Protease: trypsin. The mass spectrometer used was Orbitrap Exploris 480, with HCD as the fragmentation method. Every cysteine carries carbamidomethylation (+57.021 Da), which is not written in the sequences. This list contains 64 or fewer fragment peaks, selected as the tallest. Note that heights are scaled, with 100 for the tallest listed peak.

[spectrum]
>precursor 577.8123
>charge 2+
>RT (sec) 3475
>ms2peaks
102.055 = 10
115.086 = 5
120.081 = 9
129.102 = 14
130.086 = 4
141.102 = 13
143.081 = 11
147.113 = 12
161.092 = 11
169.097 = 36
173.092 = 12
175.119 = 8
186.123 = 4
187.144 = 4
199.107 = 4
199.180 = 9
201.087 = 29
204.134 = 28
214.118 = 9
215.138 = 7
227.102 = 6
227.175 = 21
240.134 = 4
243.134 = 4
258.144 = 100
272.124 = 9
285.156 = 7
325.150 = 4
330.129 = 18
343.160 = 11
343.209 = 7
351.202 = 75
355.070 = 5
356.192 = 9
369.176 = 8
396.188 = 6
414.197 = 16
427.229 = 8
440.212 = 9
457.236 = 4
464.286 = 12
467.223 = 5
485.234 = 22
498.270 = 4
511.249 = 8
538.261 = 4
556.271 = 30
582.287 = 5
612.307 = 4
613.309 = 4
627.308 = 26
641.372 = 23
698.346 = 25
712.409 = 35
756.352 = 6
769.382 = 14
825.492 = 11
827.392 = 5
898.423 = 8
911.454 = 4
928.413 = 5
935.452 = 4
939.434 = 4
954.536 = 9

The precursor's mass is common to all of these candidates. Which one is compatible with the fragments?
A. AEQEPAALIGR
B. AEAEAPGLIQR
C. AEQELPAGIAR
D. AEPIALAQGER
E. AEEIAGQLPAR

The answer is AEEIAGQLPAR, option E.

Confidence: very strong
Interpreted peaks:
- 102.055: immonium E
- 173.092: a2+
- 175.119: y1+
- 201.087: b2+
- 330.129: b3+
- 343.209: y3+
- 641.372: y6+
- 712.409: y7+
- 825.492: y8+
- 954.536: y9+